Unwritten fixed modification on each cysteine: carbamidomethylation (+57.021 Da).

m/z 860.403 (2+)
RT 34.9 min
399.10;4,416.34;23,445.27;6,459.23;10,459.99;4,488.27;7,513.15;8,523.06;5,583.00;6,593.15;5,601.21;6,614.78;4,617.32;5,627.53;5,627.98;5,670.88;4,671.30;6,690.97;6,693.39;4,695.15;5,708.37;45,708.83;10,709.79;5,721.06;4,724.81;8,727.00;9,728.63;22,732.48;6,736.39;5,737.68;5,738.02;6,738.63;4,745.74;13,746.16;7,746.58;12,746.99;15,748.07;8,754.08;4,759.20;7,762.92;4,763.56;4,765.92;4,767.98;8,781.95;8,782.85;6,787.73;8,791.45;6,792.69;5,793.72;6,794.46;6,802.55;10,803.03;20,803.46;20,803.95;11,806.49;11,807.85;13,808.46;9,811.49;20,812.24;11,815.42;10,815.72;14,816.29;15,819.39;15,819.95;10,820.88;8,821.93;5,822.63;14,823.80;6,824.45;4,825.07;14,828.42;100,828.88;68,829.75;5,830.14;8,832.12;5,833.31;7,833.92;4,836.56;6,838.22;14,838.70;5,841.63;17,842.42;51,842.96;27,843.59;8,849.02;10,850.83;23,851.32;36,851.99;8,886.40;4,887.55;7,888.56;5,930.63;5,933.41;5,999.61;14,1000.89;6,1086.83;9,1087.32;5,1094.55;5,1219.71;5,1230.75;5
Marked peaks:
* 459.23 = y4
* 728.63 = y7 +GPD
* 815.72 = y8 +S
* 999.61 = y10 +LA
* 1086.83 = y11 +S
* 708.37 = y15++
* 445.27 = b4-H2O
* 617.32 = b6-NH3
* 887.55 = b9-H2O
* 693.39 = a7
* 851.32 = parent-H2O++
Ranked matches: {"(ac)-M(ox)DTGGNSLASGPDGVKR": "almost certain, 99%"}
Modifications: acetylation on the N-terminus and oxidation on M1
Chemical formula: C68H114N22O28S
Calculated monoisotopic mass: 1718.7894 Da
Explained intensity: 16%
Neutral mass: 1718.791 Da

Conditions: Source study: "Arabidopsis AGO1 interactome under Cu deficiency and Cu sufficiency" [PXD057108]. Sampled organism(s): Arabidopsis thaliana. Digest: trypsin. Note that the data were acquired on Orbitrap Fusion with CID fragmentation. Fragment tolerance: 0.5 m/z.